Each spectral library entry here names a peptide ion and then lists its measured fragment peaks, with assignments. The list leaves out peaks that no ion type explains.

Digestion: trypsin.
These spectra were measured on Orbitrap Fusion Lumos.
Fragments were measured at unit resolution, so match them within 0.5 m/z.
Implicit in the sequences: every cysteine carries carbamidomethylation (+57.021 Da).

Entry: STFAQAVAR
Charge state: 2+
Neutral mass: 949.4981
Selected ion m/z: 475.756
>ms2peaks
#1 (161.13 83) = a2
#2 (171.13 47) = b2-H2O
#3 (175.23 72) = y1
#4 (189.11 95) = b2
#5 (246.23 78) = y2
#6 (318.20 181) = b3-H2O
#7 (336.21 64) = b3
#8 (345.33 103) = y3
#9 (407.29 45) = b4
#10 (416.35 350) = y4
#11 (466.66 84) = precursor-H2O^2
#12 (517.37 83) = b5-H2O
#13 (526.34 46) = y5-H2O
#14 (527.40 109) = y5-NH3
#15 (544.39 622) = y5
#16 (589.38 115) = b6-NH3
#17 (598.36 57) = y6-NH3
#18 (615.39 937) = y6
#19 (745.46 46) = y7-NH3
#20 (762.46 999) = y7
#21 (863.47 51) = y8
Conf.: 99%

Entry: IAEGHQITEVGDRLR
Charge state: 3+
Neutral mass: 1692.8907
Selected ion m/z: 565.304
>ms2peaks
#1 (175.11 23) = y1
#2 (185.14 65) = b2
#3 (222.73 36) = y3^2
#4 (358.35 103) = y6^2
#5 (423.14 20) = y7^2
#6 (442.01 115) = y11^3
#7 (444.36 31) = y3
#8 (461.01 136) = y12^3
#9 (473.40 38) = y8^2
#10 (480.35 21) = a5
#11 (498.13 228) = y13-H2O^3
#12 (504.16 241) = y13^3
#13 (508.40 39) = b5
#14 (527.86 692) = y14^3
#15 (530.05 93) = y9^2
#16 (594.02 277) = y10^2
#17 (599.32 27) = y5-NH3
#18 (636.31 35) = b6
#19 (662.54 157) = y11^2
#20 (682.10 39) = y12-H2O^2
#21 (691.13 555) = y12^2
#22 (698.38 30) = y6-NH3
#23 (746.52 159) = y13-H2O^2
#24 (755.62 999) = y13^2
#25 (791.14 798) = y14^2
#26 (928.48 120) = y8-NH3
#27 (945.52 15) = y8
#28 (979.52 41) = b9
#29 (1250.64 23) = b12
Conf.: 99%